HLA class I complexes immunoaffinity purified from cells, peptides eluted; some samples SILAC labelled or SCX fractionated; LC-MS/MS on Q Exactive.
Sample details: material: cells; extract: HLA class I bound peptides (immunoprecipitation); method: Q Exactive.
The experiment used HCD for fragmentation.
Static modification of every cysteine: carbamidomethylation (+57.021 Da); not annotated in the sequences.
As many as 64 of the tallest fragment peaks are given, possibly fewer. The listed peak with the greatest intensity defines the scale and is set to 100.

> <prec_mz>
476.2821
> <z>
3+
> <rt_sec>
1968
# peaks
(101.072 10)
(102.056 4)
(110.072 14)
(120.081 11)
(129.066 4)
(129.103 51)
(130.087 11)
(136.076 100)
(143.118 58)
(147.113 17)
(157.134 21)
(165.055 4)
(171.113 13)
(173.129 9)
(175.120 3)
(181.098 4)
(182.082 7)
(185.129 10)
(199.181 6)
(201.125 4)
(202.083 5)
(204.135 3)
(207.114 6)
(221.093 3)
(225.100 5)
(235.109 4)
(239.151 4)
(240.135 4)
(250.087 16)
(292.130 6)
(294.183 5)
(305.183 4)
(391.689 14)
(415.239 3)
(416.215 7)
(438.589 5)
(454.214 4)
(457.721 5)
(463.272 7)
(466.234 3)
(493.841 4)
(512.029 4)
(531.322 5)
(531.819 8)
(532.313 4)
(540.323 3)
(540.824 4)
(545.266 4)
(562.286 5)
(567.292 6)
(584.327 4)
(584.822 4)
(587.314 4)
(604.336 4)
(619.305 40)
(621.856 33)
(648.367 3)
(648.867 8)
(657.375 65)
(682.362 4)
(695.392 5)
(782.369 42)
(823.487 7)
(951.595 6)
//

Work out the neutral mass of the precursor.
Take the m/z, subtract 1.00728, multiply what remains by 3, and you get 1425.824 Da.

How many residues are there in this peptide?
Peptide length = 11 residues.

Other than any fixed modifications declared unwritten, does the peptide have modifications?
Negative.

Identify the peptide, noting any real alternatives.
IAYQKKKLCFK
Certainty: very strong, 99%
Next best: n/a

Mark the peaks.
101.072 is immonium Q, 120.081 is immonium F, 129.103 is y1-H2O, 130.087 is y1-NH3, 136.076 is immonium Y, 147.113 is y1, 157.134 is a2, 185.129 is b2, 207.114 is int AY-CO, 235.109 is int AY, 292.130 is int YQ, 294.183 is y2, 454.214 is y3, 531.819 is y8-NH3^2, 540.323 is y8^2, 540.824 is y8^2 M+1, 567.292 is y4, 587.314 is b5-NH3, 604.336 is b5, 621.856 is y9^2, 648.867 is y10-NH3^2, 657.375 is y10^2, 695.392 is y5, 823.487 is y6, 951.595 is y7

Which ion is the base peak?
m/z 136.076 corresponds to immonium Y, i.e. the immonium ion of tyrosine.

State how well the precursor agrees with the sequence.
The calculated m/z comes out at 476.2795, for an error of +5.5 ppm.

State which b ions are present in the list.
b2 and b5.